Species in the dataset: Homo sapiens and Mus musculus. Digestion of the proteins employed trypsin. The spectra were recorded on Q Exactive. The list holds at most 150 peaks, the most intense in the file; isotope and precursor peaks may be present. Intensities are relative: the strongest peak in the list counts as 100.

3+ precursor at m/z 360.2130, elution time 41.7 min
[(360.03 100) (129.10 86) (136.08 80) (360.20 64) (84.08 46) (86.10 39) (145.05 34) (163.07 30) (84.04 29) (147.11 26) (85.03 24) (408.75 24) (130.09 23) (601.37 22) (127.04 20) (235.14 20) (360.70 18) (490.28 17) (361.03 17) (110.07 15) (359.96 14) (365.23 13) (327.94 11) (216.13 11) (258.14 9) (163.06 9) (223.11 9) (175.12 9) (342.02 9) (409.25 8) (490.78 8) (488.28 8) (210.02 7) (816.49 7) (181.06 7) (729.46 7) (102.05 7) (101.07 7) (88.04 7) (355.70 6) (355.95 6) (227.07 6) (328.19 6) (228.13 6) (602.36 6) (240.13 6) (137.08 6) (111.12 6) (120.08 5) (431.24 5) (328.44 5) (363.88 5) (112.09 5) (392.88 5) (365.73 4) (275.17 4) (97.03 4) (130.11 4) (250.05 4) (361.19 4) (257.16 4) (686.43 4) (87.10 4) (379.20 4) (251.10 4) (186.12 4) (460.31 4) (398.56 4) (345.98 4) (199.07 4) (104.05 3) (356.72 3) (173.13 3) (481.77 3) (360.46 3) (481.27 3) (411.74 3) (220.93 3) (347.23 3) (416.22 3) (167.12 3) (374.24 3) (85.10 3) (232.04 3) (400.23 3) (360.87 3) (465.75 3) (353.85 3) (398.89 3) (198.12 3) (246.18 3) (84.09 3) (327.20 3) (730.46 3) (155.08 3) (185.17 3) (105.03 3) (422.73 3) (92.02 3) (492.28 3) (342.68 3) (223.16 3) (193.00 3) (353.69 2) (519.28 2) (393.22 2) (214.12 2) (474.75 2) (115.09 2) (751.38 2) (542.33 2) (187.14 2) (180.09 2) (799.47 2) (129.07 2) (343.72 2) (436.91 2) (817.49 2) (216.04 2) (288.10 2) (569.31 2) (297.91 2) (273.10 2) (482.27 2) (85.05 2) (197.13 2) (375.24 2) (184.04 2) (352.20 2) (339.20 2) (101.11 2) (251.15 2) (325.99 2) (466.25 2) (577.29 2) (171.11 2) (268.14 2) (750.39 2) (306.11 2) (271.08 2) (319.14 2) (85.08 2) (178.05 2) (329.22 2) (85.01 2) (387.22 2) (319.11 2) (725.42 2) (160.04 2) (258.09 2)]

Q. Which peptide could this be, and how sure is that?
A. VYSKLNVQK
Probability correct: 0.99

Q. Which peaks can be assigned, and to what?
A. 129.10 = y1-18; 136.08 = Imm-Y; 84.08 = Imm-K-17; 86.10 = Imm-L/I; 84.04 = Imm-Q-17; 147.11 = y1; 408.75 = y7^2; 130.09 = y1-17; 601.37 = y5; 235.14 = a2; 490.28 = y8^2; 365.23 = y6^2; 258.14 = y2-17; 409.25 = y7^2 M+1; 490.78 = y8^2 M+1; 488.28 = y4; 816.49 = y7; 729.46 = y6; 101.07 = Imm-Q; 602.36 = y5 M+1; 137.08 = Imm-Y M+1; 365.73 = y6^2 M+1; 275.17 = y2; 130.11 = y1-18 M+1; 257.16 = y2-18; 87.10 = Imm-L/I M+1; 356.72 = y6-17^2; 481.77 = y8-17^2; 481.27 = y8-18^2; 374.24 = y3; 327.20 = internal-LNV; 730.46 = y6 M+1; 492.28 = internal-YSKL; 799.47 = y7-17; 817.49 = y7 M+1; 482.27 = y8-17^2 M+1; 101.11 = Imm-K; 329.22 = internal-SKL

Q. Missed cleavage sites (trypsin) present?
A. 1, C-terminal to K4.

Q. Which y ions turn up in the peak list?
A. y1, y2, y3, y4, y5, y6, y7 and y8.

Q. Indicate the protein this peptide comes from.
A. Ig gamma-1 chain C region, membrane-bound form (Ighg1, P01869, Mus musculus), residues 283 to 291 (other genes whose proteins hold it: 4).